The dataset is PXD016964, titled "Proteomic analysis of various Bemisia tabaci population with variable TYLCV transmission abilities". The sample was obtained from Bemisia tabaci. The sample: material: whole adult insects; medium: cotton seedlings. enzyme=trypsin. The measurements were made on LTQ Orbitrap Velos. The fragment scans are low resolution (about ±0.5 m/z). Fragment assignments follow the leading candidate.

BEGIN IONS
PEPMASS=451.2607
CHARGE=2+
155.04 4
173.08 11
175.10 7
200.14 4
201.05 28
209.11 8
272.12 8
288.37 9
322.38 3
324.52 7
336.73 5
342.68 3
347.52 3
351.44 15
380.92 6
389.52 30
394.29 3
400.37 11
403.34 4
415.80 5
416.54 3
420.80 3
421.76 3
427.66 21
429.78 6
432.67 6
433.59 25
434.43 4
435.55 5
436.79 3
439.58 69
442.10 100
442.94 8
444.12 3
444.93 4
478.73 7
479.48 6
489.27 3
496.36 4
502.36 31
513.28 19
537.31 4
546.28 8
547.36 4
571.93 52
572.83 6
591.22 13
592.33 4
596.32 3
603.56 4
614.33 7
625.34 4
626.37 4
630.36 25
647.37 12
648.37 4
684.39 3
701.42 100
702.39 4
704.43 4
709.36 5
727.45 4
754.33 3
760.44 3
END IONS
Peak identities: 175.10 = y1 +R | 288.37 = y2 +I | 502.36 = y4 +LT | 630.36 = y5 +Q | 701.42 = y6 +A | 351.44 = y6^2 | 201.05 = b2 +AE | 272.12 = b3 +A | 513.28 = b5 +QL | 614.33 = b6 +T | 727.45 = b7 +I | 684.39 = y6-NH3 | 496.36 = b5-NH3 | 596.32 = b6-H2O | 709.36 = b7-H2O | 173.08 = a2 | 442.10 = parent-H2O^2 | 702.39 = y6+i
Peptide: AEAQLTIR
Posterior probability: 99%
Modified residues: none | Formula: C38H68N12O13 | Calculated mass: 900.5029 Da | Precursor error: +4.4 ppm | Matched intensity: 49% | Bond coverage: 6 of 7 | From protein: non-specific serine/threonine protein kinase (BEMITA_LOCUS3582, A0A9P0G4C6) | Residues: 9877-9884 | Organism: Bemisia tabaci | Order taken from the database: A1-E2